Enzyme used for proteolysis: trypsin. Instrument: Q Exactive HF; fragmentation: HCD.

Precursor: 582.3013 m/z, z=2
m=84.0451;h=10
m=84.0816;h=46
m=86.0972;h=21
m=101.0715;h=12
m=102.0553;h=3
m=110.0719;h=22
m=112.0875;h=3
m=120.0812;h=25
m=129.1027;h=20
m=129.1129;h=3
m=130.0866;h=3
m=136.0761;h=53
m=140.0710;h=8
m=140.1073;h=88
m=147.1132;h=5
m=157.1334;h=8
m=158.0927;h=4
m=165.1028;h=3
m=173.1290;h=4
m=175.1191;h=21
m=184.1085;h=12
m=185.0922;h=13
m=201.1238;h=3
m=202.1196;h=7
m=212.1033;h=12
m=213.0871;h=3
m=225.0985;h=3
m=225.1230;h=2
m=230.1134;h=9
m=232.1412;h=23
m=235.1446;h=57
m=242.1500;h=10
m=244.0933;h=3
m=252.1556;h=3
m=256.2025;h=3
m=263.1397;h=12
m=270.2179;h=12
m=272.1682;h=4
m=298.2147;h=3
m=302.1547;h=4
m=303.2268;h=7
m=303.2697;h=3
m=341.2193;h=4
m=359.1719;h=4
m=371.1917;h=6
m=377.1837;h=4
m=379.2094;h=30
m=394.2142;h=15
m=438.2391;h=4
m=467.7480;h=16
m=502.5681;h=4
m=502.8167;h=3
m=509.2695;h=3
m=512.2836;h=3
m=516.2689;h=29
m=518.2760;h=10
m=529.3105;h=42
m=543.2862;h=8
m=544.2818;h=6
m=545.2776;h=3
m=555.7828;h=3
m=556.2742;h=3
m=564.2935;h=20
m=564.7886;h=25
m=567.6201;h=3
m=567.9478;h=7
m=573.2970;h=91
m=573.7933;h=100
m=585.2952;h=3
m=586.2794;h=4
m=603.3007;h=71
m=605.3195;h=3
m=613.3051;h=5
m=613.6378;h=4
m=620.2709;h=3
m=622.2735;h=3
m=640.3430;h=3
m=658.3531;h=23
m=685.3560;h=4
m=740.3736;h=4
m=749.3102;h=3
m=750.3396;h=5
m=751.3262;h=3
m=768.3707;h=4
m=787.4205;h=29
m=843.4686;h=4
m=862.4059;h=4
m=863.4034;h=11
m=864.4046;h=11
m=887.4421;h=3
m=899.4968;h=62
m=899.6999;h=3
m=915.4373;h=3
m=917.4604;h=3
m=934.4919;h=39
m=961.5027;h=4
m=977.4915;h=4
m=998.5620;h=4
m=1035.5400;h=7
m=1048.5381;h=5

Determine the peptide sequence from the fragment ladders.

Charge 2+ and m/z 582.3013 put the neutral mass of the precursor at 1162.588 Da.

y series, read from the C-terminus, starting from water plus a proton (19.018):
y1 175.1191: +156.1013 = R
y2 232.1412: +57.0221 = G
y3 379.2094: +147.0682 = F
y4 516.2689: +137.0595 = H
y5 603.3007: +87.0318 = S
y? 787.4205: +184.1198 = a gap (could be A + L/I, in either order)
y? 934.4919: +147.0714 = F
y? 1035.5400: +101.0481 = T
From the last y ion up to MH+: 128.06 = Q

b ions in order from the N-terminus, measured from a proton (1.007):
b2 230.1134: +229.1061 = a gap (could be Q + T, in either order)
b3 377.1837: +147.0703 = F

The steps fix QTF{184.1198}SHFGR, where a mass stands for residues that they leave open.

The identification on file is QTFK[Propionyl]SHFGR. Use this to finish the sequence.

184.1198: K[Propionyl], 184.121 by calculation
The peptide's calculated mass is 1162.588 Da.

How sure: 90%
Annotation:
* 175.1191 = y1
* 232.1412 = y2
* 379.2094 = y3
* 516.2689 = y4
* 603.3007 = y5
* 302.1547 = y5 2+
* 787.4205 = y6
* 394.2142 = y6 2+
* 934.4919 = y7
* 467.7480 = y7 2+
* 1035.5400 = y8
* 518.2760 = y8 2+
* 230.1134 = b2
* 377.1837 = b3
* 158.0927 = y1-NH3
* 585.2952 = y5-H2O
* 586.2794 = y5-NH3
* 917.4604 = y7-NH3
* 509.2695 = y8-H2O 2+
* 212.1033 = b2-H2O
* 213.0871 = b2-NH3
* 359.1719 = b3-H2O
* 544.2818 = b4-NH3
* 768.3707 = b6-NH3
* 915.4373 = b7-NH3
* 101.0715 = a1
* 202.1196 = a2
* 573.2970 = parent-H2O 2+
* 573.7933 = parent-NH3 2+
* 225.0985 = int SH
* 84.0451 = imm Q-NH3
* 110.0719 = imm H
* 112.0875 = imm R-NH3
* 120.0812 = imm F
* 129.1129 = imm R